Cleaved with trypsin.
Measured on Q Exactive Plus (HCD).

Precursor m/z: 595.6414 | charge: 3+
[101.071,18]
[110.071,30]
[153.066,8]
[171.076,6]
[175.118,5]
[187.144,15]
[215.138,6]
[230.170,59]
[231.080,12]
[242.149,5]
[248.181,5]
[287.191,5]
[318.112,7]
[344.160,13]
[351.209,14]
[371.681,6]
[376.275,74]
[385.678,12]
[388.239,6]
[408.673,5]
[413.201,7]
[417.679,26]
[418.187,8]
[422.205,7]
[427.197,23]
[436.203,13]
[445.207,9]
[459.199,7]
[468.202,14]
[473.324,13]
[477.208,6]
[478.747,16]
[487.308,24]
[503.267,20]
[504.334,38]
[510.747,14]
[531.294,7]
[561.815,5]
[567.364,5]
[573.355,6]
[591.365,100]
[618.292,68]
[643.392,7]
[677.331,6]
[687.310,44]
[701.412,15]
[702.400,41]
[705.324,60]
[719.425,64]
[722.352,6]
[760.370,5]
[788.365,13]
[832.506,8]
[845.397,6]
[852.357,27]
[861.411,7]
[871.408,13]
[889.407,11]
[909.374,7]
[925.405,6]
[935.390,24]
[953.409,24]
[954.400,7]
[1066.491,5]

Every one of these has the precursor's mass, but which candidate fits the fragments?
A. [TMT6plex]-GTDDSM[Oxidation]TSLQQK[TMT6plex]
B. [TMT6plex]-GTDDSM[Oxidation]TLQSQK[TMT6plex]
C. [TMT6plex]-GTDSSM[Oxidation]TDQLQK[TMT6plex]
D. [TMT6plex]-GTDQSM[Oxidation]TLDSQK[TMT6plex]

B; [TMT6plex]-GTDDSM[Oxidation]TLQSQK[TMT6plex].

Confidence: 99%
Peak annotations: 101.071 = imm(Q); 187.144 = int(TL-CO); 215.138 = int(TL); 230.170 = cleaved tag; 242.149 = int(LQ); 287.191 = b1; 351.209 = y4-H2O++; 376.275 = y1; 388.239 = b2; 487.308 = y2-NH3; 503.267 = b3; 504.334 = y2; 573.355 = y3-H2O; 591.365 = y3; 618.292 = b4; 677.331 = a5; 687.310 = b5-H2O; 701.412 = y4-H2O; 702.400 = y4-NH3; 705.324 = b5; 719.425 = y4; 788.365 = b6-CH4SO; 832.506 = y5; 852.357 = b6; 889.407 = b7-CH4SO; 935.390 = b7-H2O; 953.409 = b7; 1066.491 = b8